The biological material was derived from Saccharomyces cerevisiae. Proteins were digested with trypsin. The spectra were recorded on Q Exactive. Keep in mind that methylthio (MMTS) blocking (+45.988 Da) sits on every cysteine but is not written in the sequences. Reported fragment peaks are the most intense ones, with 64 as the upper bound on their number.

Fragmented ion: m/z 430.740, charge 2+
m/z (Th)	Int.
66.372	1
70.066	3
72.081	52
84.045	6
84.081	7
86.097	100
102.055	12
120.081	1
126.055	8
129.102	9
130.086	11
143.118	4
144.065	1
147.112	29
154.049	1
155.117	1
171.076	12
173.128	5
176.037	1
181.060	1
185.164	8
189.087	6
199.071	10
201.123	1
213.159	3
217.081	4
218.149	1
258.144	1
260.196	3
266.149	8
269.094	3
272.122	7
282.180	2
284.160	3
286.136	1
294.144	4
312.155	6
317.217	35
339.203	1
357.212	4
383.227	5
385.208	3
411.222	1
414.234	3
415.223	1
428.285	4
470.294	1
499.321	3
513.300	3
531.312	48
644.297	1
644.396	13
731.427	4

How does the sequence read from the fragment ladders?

The neutral mass is 859.465 Da for the 2+ precursor at m/z 430.740.

Reading the y ions from the C-terminus, with water plus a proton (19.018) as the start:
y1 147.112: +128.094 = K
y2 260.196: +113.084 = L/I
y3 317.217: +57.021 = G
y5 531.312: +214.095 = a gap consistent with D + V
y6 644.396: +113.084 = L/I
y7 731.427: +87.031 = S
Delta mass, final y ion to intact peptide (MH+): 129.05 = E

So far the sequence reads ESL[214.095]GLK, with masses in place of the unread parts. I and L are not distinguished.

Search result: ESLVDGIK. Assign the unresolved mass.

214.095 Da is VD, whose residues add up to 214.095.
Peptide mass: 859.465 Da (calculated).

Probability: 0.99
Fragment annotation: 86.10 L/I immonium; 72.08 V immonium; 531.31 y5; 317.22 y3; 147.11 y1; 644.40 y6; 102.06 a1; 130.09 y1-NH3; 199.07 b2-H2O; 129.10 y1-H2O; 185.16 internal-LV-CO; 272.12 internal-VDG; 84.08 K-NH3 immonium; 84.05 E-H2O immonium; 312.16 b3-H2O; 189.09 a2; 173.13 internal-SL-CO; 357.21 y7-H2O++; 731.43 y7; 217.08 b2; 260.20 y2; 213.16 internal-LV; 414.23 y4-H2O; 385.21 internal-LVDG; 513.30 y5-H2O; 411.22 b4-H2O; 201.12 internal-SL